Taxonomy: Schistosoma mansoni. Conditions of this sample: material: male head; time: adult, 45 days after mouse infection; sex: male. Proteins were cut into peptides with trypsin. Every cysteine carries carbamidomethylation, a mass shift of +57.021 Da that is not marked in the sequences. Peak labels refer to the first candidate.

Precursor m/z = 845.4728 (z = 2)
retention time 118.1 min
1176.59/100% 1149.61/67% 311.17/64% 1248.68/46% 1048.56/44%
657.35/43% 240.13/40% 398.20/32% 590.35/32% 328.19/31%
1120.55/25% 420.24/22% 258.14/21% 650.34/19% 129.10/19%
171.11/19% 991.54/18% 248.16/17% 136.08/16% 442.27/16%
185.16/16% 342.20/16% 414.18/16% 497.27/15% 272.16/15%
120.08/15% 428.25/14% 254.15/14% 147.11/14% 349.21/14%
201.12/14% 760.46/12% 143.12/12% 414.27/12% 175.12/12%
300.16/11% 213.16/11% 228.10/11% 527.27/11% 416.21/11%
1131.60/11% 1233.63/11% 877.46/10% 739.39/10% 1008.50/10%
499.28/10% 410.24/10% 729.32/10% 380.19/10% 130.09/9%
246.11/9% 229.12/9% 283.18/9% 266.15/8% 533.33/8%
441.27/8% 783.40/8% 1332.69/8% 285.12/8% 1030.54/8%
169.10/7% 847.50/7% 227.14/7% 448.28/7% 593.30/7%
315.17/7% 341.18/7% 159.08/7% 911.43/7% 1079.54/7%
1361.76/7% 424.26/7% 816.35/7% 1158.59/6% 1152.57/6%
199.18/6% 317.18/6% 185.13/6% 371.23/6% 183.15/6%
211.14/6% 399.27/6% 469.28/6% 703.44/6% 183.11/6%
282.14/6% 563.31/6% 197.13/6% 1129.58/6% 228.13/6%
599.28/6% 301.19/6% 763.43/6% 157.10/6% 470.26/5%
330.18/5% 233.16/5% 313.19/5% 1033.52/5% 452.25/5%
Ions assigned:
mz,ion
147.11,y1
248.16,y2
349.21,y3
420.24,y4
533.33,y5
590.35,y6
703.44,y7
760.46,y8
991.54,y11
1048.56,y12
1149.61,y13
1248.68,y14
1361.76,y15
171.11,b2
258.14,b3
442.27,b5
129.10,y1-18
130.09,y1-17
1131.60,y13-18
240.13,b3-18
311.17,b4-18
424.26,b5-18
143.12,a2
414.27,a5
228.13,int. GLG
254.15,int. LSA-18
272.16,int. LSA
315.17,int. VTGG
371.23,int. SAIV
Peptide call: GLSAIVTGGSSGLGLATTK
Confidence in the match: 99%
Runners-up: none
Elemental formula: C72H128N20O26 | Monoisotopic mass: 1688.9309 Da | Error: +0.1 ppm | Explained intensity: 42% | Measured neutral mass: 1688.931 Da
Probably mixed in: SGTLGVPAMNISDSITK (2+), giving b3 246.11, b5 416.21, y4 448.28, y6 650.34, y8 877.46, y9 1008.50, y10 1079.54, y11 1176.59, y13 1332.69